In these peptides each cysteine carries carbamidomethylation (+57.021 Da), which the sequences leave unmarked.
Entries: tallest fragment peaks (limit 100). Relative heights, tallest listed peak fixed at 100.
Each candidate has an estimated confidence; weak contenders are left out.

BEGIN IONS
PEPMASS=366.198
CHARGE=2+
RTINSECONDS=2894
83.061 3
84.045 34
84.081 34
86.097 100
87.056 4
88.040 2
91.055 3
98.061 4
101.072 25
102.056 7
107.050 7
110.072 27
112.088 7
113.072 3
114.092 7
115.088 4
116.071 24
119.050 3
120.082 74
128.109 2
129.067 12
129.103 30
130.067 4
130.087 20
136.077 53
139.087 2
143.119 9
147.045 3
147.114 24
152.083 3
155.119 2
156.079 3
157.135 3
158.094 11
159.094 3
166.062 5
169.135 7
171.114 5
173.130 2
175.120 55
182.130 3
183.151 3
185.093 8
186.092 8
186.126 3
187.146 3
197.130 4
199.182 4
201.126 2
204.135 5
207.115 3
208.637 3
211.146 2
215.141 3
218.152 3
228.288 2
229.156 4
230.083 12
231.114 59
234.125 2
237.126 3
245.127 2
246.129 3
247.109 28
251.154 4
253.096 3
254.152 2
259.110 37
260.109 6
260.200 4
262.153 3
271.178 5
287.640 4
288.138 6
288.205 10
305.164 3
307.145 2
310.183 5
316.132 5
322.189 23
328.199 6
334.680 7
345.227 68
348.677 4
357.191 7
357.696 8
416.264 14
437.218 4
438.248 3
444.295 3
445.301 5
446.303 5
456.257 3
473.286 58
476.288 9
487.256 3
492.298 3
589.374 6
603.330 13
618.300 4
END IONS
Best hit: [-18.0106]-EFGAGLR
P(correct): 70%
Also possible: none of these [30%]
Matched peaks:
| m/z | ion |
|---|---|
| 86.097 | imm(L/I) |
| 120.082 | imm(F) |
| 345.227 | y3 |
| 231.114 | a2 |
| 473.286 | y5 |
| 175.120 | y1 |
| 259.110 | b2 |
| 84.045 | a1 |
| 101.072 | internal GA-CO |
| 416.264 | y4 |
| 603.330 | y6-NH3 |
| 129.067 | internal GA |
| 158.094 | y1-NH3 |
| 288.205 | y2 |
| 143.119 | internal GL-CO |
| 112.088 | imm(R-NH3) |
| 102.056 | imm(E) |
| 357.191 | prec-H2O++ |
| 288.138 | a3 |
| 328.199 | y3-NH3 |
| 316.132 | b3 |
| 271.178 | y2-NH3 |
| 171.114 | internal GL |
| 456.257 | y5-NH3 |
| 208.637 | y4++ |

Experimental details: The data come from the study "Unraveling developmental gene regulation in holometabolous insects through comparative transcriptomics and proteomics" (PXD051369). Sample species: Bombyx mori. Sample details: material: whole animal; time: egg, freshly laid (white); stage: egg. The protease used was trypsin. Acquisition details: instrument Orbitrap Exploris 480, fragmentation HCD.